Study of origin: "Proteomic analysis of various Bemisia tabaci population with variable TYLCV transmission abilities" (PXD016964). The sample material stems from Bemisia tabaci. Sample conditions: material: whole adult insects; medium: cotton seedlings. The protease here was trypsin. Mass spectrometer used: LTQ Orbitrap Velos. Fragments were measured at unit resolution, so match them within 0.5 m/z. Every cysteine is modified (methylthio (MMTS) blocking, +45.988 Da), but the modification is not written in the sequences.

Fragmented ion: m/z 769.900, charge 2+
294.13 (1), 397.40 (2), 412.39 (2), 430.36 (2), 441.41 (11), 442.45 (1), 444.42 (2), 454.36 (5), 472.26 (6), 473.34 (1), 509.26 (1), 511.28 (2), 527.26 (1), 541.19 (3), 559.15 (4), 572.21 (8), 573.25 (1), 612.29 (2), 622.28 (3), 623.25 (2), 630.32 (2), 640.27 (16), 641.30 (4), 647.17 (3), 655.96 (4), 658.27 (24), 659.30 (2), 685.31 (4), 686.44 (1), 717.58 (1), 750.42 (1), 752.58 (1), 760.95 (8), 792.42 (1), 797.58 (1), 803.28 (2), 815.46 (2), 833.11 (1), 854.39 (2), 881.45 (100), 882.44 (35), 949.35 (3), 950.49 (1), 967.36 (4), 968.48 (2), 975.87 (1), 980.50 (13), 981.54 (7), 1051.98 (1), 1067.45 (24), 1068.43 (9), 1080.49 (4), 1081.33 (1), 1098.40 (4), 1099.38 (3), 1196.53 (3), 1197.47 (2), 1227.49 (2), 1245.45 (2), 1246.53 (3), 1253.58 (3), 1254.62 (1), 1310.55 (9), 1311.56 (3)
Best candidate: DIGGESVPVLMFFK
P(correct): 0.99
Molecular formula: C72H111N15O20S; Share of listed intensity explained: 87%; Bonds covered: 10 of 13; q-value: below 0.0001; Protein: Translationally-controlled tumor protein homolog (BEMITA_LOCUS11812, A0A9P0F8A6); Location: 151-164; Species: Bemisia tabaci; Measured neutral mass: 1537.785 Da; Order taken from the database: D1-I2, P8-V9, F13-K14
Explained peaks: 294.13 y2 | 441.41 y7++ | 472.26 b5 | 473.34 b5 M+1 | 541.19 b6-H2O | 559.15 b6 | 572.21 y4 | 573.25 y4 M+1 | 640.27 b7-H2O | 641.30 b7-H2O M+1 | 655.96 y12++ | 658.27 b7 | 659.30 b7 M+1 | 685.31 y5 | 686.44 y5 M+1 | 760.95 prec-H2O++ | 854.39 b9 | 881.45 y7 | 882.44 y7 M+1 | 949.35 b10-H2O | 950.49 b10-H2O M+1 | 967.36 b10 | 968.48 b10 M+1 | 980.50 y8 | 981.54 y8 M+1 | 1067.45 y9 | 1068.43 y9 M+1 | 1080.49 b11-H2O | 1081.33 b11-H2O M+1 | 1098.40 b11 | 1099.38 b11 M+1 | 1196.53 y10 | 1197.47 y10 M+1 | 1253.58 y11 | 1254.62 y11 M+1 | 1310.55 y12 | 1311.56 y12 M+1